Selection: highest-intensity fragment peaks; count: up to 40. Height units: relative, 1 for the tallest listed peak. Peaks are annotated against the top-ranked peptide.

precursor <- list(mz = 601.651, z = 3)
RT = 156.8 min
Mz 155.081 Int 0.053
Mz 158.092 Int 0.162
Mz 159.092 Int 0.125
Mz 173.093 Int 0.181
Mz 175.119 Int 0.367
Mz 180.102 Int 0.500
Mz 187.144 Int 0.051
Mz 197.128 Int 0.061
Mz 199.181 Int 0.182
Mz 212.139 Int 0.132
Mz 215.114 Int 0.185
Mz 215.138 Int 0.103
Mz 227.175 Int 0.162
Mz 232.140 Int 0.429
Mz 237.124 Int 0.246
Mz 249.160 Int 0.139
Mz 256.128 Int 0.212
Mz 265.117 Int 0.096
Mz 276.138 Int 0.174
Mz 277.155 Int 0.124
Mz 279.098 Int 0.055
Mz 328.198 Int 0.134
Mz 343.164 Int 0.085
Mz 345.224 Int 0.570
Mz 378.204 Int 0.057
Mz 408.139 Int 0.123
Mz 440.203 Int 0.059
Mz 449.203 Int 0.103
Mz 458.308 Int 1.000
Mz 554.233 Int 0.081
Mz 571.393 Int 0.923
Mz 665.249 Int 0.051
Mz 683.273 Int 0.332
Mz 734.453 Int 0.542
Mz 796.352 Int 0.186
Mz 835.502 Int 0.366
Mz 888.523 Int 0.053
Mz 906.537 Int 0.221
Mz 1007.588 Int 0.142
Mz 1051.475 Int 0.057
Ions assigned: 175.119 y1+, 232.140 y2+, 345.224 y3+, 458.308 y4+, 571.393 y5+, 734.453 y6+, 835.502 y7+, 906.537 y8+, 1007.588 y9+, 276.138 b2+, 554.233 b4+, 683.273 b5+, 796.352 b6+, 449.203 b7++, 158.092 y1-NH3+, 215.114 y2-NH3+, 328.198 y3-NH3+, 888.523 y8-H2O+, 212.139 b2-CH4SO+, 440.203 b7-H2O++, 1051.475 b9-H2O+, 155.081 internal TA-H2O, 173.093 internal TA, 187.144 internal IT-CO, 197.128 internal IT-H2O, 199.181 internal LL-CO, 215.138 internal IT, 227.175 internal LL, 237.124 internal TY-CO, 249.160 internal YL-CO, 265.117 internal TY, 277.155 internal YL, 279.098 internal YD, 378.204 internal TYL, 408.139 internal YDE
Leading candidate: M[Oxidation]KYDEITATYLLLGR, 99%
Formula: C81H131N19O25S
Calculated monoisotopic mass: 1801.9284 Da
Share of listed intensity explained: 89%
Bond coverage: 12 of 14
Species: Mus musculus
Observed mass: 1801.931 Da

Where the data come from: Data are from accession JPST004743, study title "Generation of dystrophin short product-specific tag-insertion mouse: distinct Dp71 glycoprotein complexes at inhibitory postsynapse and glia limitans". The analysed material came from Mus musculus. The digesting enzyme was trypsin. Measured on Q Exactive (HCD).